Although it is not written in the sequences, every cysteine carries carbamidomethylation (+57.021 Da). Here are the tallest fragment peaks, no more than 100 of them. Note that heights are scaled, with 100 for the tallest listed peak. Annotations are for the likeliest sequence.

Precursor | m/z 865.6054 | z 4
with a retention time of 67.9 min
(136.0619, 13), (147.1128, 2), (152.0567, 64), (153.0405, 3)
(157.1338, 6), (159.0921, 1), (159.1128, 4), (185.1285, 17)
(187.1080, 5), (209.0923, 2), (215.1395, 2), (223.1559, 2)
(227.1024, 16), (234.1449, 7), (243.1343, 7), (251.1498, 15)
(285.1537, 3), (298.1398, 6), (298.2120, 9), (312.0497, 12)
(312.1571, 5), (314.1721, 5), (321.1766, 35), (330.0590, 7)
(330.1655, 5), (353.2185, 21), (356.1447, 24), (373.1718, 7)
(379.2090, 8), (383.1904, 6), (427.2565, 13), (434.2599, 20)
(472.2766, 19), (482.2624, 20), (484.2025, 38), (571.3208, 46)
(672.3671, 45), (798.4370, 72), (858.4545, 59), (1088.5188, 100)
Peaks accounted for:
147.1128 → y1 +K
234.1449 → y2 +S
321.1766 → y3 +S
434.2599 → y4 +L
571.3208 → y5 +H
672.3671 → y6 +T
858.4545 → y7 +W
185.1285 → b2 +IA
298.2120 → b3 +L
427.2565 → b4 +E
798.4370 → b8
157.1338 → a2
159.1128 → SV-CO internal
187.1080 → SV internal
209.0923 → PE-H2O internal
215.1395 → LE-CO internal
223.1559 → HL-CO internal
227.1024 → PE internal
243.1343 → LE internal
251.1498 → HL internal
285.1537 → VGQ internal
312.1571 → LES-H2O internal
314.1721 → ALE internal
330.1655 → LES internal
356.1447 → PEE internal
373.1718 → ESVG internal
484.2025 → QPEE internal
159.0921 → W immonium
Suggested sequence: IALESVGQPEEQM[+15.9949]ESGNCS[+79.9663]GGDDDWTHLSSK
Match confidence: tentative, 45%
Next best: IALESVGQPEEQM[+15.9949]ES[+79.9663]GNCSGGDDDWTHLSSK - tentative, 40%
Protein match: Sequestosome-1 (Sqstm1, Q64337) | Organism: Mus musculus

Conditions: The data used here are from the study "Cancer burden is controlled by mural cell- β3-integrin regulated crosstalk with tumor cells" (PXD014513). Derived from Mus musculus. Experimental condition: extract: TiO2 phosphopeptide enrichment. The protease here was trypsin. The peptides were measured on Q Exactive Plus.